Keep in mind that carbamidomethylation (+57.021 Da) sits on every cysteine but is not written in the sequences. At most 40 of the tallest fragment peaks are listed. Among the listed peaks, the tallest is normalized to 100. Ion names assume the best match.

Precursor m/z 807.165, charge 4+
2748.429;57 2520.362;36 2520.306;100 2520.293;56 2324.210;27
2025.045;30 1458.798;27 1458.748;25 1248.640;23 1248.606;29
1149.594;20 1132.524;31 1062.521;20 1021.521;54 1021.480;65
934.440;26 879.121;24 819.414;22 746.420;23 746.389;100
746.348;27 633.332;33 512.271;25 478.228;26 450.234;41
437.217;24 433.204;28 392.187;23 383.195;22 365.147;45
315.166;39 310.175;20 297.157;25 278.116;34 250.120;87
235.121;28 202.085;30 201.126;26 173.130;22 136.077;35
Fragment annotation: {"310.175": "y(2)", "512.271": "y(4)", "746.389": "y(6)", "1021.521": "y(9)", "1149.594": "y(10)", "1248.640": "y(11)", "1458.798": "y(13)", "2025.045": "y(17)", "2324.210": "y(20)", "2520.306": "y(22)", "879.121": "y(23)+++", "2748.429": "y(24)", "201.126": "b(2)", "315.166": "b(3)", "478.228": "b(4)", "1458.748": "b(26)++", "1132.524": "y(10)-NH3", "297.157": "b(3)-H2O", "173.130": "a(2)", "450.234": "a(4)", "202.085": "SN internal", "235.121": "PH internal", "250.120": "NY-CO internal", "278.116": "NY internal", "365.147": "SNY internal", "383.195": "PVGE internal", "392.187": "YLD internal", "437.217": "GELH internal", "136.077": "immonium Y"}
Sequence: LSNYLDPVGELHWDKPIVQGFAPHTTYK
Match probability: 0.90
Molecular formula: C151H221N37O42
Theoretical neutral mass: 3224.6295 Da
Matched intensity: 74%
Bond coverage: 14 of 27
Measured neutral mass: 3224.631 Da

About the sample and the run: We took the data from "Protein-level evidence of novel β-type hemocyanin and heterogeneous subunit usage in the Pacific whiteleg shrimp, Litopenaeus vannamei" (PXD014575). The specimen is from Penaeus vannamei. The study asks whether hemocyanin isoforms predicted from the genome of the Pacific whiteleg shrimp, including a β-type subunit, are present as proteins, and how they are arranged in hexamer and dodecamer oligomers. Hemocyanin oligomer fractions from shrimp hemolymph were separated by size-exclusion HPLC, and each fraction was analysed by LC-MS/MS to identify its subunit isoforms. Experimental condition: material: hemolymph. The digesting enzyme was trypsin. Mass spectrometer: TripleTOF 5600.